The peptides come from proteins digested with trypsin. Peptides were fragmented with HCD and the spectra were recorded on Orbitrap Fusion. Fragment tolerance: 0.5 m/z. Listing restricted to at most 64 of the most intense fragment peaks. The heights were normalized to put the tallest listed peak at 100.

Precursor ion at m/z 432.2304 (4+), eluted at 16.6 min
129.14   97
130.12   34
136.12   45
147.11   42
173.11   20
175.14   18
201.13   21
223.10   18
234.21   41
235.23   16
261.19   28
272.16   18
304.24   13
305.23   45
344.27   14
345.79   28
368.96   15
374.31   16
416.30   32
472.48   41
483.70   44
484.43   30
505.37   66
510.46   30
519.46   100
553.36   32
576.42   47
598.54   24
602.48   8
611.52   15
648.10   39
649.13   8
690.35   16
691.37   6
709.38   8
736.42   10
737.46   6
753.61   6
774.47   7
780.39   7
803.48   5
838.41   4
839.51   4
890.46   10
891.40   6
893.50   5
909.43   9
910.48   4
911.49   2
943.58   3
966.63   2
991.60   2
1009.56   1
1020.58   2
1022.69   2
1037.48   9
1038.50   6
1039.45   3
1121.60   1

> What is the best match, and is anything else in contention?
  KELEVHTEALAAEASK [0.99]

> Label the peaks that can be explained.
y1-H2O (129.14) | y1 (147.11) | y2 (234.21) | y3 (305.23) | b6 2+ (368.96) | b8 2+ (483.70) | y5 (505.37) | b9-H2O 2+ (510.46) | b9 2+ (519.46) | y6 (576.42) | b11-H2O 2+ (602.48) | b11 2+ (611.52) | b6 (736.42) | b6 isotope (737.46) | b8 (966.63) | b9 (1037.48) | b9 isotope (1038.50)

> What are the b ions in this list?
b6, b8, b9 and b11.

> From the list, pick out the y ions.
y1, y2, y3, y5 and y6.

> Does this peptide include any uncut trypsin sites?
Missed after K1; count 1.